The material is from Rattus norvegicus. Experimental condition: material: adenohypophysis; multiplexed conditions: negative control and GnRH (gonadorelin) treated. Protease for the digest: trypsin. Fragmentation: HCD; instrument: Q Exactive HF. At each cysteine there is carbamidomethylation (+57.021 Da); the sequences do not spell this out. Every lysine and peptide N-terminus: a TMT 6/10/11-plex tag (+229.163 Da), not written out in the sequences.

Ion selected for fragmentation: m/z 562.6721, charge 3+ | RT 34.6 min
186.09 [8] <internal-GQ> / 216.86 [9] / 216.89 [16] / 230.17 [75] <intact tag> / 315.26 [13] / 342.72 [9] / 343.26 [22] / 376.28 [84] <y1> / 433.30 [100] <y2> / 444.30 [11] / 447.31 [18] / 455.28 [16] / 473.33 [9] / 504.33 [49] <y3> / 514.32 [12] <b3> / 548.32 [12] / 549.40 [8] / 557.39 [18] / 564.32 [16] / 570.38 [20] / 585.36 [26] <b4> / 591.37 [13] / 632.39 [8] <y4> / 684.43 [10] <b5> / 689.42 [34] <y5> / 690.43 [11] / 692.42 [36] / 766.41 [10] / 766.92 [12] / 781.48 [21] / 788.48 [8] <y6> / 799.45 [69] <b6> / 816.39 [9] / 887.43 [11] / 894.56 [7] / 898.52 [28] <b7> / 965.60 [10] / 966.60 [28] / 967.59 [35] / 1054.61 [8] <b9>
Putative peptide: VGQAVDVVGQAGK
Certainty: 99%
Elemental formula: C68[13C]8H130N18[15N]2O22 | Theoretical neutral mass: 1684.9878 Da | Share of listed intensity explained: 56% | From protein: 26S proteasome non-ATPase regulatory subunit 2 (Psmd2, Q4FZT9) | Protein positions: 846-858 | Organism: Rattus norvegicus | Neutral mass: 1684.994 Da